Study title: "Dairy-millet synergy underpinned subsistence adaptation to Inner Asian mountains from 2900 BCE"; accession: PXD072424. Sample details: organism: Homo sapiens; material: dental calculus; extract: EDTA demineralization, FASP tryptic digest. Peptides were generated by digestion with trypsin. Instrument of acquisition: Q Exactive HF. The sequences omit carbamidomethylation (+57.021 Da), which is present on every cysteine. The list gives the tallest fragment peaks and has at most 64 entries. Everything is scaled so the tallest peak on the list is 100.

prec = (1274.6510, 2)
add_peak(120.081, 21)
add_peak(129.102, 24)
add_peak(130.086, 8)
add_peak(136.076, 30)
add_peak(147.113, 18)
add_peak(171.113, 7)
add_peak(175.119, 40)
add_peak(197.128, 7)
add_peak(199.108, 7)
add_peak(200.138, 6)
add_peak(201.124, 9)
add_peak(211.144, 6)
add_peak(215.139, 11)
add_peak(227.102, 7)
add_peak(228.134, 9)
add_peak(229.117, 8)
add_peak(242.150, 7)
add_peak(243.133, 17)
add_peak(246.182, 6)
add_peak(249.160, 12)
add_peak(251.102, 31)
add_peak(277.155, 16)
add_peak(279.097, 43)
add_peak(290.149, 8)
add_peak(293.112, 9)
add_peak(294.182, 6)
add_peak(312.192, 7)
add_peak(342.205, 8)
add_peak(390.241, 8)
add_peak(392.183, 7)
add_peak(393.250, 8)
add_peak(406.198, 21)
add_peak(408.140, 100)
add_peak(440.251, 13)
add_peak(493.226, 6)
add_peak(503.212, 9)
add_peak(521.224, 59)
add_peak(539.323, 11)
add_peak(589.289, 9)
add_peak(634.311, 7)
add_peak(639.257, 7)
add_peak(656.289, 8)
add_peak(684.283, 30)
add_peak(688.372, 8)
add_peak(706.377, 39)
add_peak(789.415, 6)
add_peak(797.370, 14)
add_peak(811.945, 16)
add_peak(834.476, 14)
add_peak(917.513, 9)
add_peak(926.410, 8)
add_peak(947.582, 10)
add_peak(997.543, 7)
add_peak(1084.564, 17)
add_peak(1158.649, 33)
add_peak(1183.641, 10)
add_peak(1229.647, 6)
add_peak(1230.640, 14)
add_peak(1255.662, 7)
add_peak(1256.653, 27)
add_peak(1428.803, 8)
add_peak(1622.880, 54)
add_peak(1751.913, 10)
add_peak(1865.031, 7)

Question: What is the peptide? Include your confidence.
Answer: DYELYLEPTLQVSYKPTDFVK
P(correct): 99%

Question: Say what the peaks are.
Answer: 120.081 -> immonium F; 129.102 -> y1-H2O; 130.086 -> y1-NH3; 136.076 -> immonium Y; 147.113 -> y1; 171.113 -> internal PT-CO; 197.128 -> internal TL-H2O; 199.108 -> internal PT; 200.138 -> internal QV-CO; 215.139 -> internal TL; 227.102 -> internal EP; 228.134 -> internal QV; 242.150 -> internal LQ; 243.133 -> internal EL; 246.182 -> y2; 249.160 -> internal LY-CO; 251.102 -> a2; 277.155 -> internal LY; 279.097 -> b2; 293.112 -> internal YE; 294.182 -> internal PTL-H2O; 312.192 -> internal PTL; 390.241 -> internal LYL; 393.250 -> y3; 406.198 -> internal YEL; 408.140 -> b3; 440.251 -> internal PTLQ; 493.226 -> a4; 503.212 -> b4-H2O; 521.224 -> b4; 656.289 -> a5; 684.283 -> b5; 688.372 -> y6-H2O; 706.377 -> y6; 797.370 -> b6; 811.945 -> y14++; 834.476 -> y7; 926.410 -> b7; 997.543 -> y8; 1084.564 -> y9; 1183.641 -> y10; 1622.880 -> y14; 1751.913 -> y15; 1865.031 -> y16

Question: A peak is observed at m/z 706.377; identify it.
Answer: m/z 706.377: y6, the last 6 residues (PTDFVK), charge 1+.

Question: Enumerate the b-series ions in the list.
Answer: b2, b3, b4, b5, b6 and b7.